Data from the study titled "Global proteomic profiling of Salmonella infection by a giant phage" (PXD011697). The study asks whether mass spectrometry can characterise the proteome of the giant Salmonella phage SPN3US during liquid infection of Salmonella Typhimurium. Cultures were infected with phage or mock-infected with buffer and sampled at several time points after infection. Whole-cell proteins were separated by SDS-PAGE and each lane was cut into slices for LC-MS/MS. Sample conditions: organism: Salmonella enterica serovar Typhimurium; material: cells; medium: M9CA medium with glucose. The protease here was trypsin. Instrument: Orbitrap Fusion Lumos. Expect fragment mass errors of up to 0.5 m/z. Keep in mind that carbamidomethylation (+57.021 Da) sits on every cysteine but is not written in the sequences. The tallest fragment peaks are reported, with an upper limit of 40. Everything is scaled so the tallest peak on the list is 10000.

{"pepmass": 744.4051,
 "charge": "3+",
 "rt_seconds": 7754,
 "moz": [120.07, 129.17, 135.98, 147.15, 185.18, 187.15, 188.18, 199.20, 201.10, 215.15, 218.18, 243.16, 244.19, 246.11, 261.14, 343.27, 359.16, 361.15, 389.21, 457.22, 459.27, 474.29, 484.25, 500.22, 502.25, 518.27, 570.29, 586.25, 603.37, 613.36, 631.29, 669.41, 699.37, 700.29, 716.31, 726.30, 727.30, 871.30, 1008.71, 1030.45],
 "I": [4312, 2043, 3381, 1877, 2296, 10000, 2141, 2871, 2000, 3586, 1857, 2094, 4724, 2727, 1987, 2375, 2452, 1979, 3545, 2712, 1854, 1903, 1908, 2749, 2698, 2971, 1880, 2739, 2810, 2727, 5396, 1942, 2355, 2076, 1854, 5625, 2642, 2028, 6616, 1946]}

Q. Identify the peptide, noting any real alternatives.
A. KNLDVVFTICDLLDEIVPK
Match probability: 0.99
Other candidates: none

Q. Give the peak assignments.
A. 120.07 Imm-F | 129.17 y1-H2O | 147.15 y1 | 215.15 a2 | 243.16 b2 | 244.19 y2 | 343.27 y3 | 459.27 b8 2+ | 570.29 b5 | 669.41 b6 | 699.37 y12-H2O 2+ | 1030.45 b9